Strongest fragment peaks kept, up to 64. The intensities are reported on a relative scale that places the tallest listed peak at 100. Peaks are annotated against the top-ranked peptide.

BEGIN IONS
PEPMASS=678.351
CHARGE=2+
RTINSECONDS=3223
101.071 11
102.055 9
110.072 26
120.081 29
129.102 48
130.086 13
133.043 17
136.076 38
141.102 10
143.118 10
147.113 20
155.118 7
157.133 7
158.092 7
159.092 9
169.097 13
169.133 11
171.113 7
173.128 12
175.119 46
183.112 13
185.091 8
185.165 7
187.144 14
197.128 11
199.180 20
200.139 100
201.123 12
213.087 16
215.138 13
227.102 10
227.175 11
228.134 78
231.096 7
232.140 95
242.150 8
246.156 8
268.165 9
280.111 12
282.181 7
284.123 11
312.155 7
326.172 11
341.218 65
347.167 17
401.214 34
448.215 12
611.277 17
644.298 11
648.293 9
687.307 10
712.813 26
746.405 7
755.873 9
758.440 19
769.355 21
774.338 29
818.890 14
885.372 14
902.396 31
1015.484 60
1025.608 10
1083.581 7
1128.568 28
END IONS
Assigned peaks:
101.071: Imm-Q
136.076: Imm-Y
158.092: y1-NH3
175.119: y1
199.180: internal LI-CO
200.139: a2
227.175: internal LI
228.134: b2
232.140: y2
242.150: internal IQ
341.218: b3
347.167: y3
448.215: y4
611.277: y5
774.338: y6
885.372: y7-NH3
902.396: y7
1015.484: y8
1128.568: y9
First choice: NLIIQYYTDGR
P(correct): 0.99
Modifications: none
Intensity explained: 53%
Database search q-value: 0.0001
Neutral mass: 1354.687 Da

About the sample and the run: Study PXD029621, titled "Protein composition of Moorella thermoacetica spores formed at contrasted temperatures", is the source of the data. The origin of the sample is Moorella thermoacetica ATCC 39073. Recorded for this sample: strain: ATCC 39073; material: spores; treatment: sporulation at 55 °C; medium: meat liver agar; extract: total spore protein extract. Peptides were produced with trypsin as the protease. Instrument: Exactive Plus; fragmentation: HCD.